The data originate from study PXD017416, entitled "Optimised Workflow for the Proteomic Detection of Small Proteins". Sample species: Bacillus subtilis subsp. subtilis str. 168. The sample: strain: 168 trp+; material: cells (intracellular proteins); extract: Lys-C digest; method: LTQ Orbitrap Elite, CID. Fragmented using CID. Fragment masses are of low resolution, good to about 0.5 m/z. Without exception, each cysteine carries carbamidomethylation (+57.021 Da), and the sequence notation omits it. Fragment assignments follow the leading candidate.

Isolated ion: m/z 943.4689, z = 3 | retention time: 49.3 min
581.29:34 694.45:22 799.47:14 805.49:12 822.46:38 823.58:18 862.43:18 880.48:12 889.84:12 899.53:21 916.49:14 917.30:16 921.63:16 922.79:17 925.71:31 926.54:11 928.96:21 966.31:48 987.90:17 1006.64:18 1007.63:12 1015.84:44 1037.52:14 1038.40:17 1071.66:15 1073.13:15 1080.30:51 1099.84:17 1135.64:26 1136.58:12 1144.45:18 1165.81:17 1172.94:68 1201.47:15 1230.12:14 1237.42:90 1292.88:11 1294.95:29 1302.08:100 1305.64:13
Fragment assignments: 899.53 = y9 | 922.79 = y17(2+) | 966.31 = y18(2+) +S | 1015.84 = y19(2+) +V | 1080.30 = y20(2+) +E | 1144.45 = y21(2+) +Q | 1172.94 = y22(2+) +G | 1237.42 = y23(2+) +E | 1302.08 = y24(2+) +E | 799.47 = b7 | 1037.52 = y10-H2O | 1006.64 = y19-H2O(2+) | 880.48 = b8-H2O
Leading candidate: [+26.0157]-SLEEGQEVSFEIVEGNRGPQASNVVK
Reliability: 30%
Also possible: none
Measured neutral mass: 2827.385 Da